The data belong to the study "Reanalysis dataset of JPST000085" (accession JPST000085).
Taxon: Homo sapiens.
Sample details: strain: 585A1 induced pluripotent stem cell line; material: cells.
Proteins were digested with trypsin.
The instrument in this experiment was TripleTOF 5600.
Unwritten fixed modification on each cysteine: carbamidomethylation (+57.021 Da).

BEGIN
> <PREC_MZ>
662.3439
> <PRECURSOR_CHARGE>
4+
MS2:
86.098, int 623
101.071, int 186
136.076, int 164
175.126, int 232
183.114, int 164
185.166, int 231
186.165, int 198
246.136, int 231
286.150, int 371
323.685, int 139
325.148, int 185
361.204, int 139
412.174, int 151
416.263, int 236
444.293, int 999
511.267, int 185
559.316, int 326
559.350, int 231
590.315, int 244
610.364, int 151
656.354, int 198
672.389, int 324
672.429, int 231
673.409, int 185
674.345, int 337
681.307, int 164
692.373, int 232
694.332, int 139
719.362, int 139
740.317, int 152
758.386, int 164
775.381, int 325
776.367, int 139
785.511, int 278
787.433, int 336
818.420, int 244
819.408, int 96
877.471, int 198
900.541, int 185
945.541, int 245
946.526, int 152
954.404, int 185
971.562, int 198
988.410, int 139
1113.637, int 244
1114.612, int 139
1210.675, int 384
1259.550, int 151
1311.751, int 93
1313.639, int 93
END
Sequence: VWVQLHNPESGEEAVALLEELQR 90%
PTMs: none
Chemical formula: C117H184N32O38
Matched intensity: 22%
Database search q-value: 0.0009
Source protein: Zinc finger protein 445 (ZNF445, P59923)
Position in protein: 113-135
Taxon: Homo sapiens
Precursor neutral mass: 2645.346 Da
Residues the ladder does not order: V1-W2, V3-N7, P8-V15, A16-L17, L21-R23
Fragment matches:
86.098,Imm-L/I
101.071,Imm-Q
286.150,b2
416.263,y3
674.345,y5
787.433,y6
877.471,b7
971.562,y8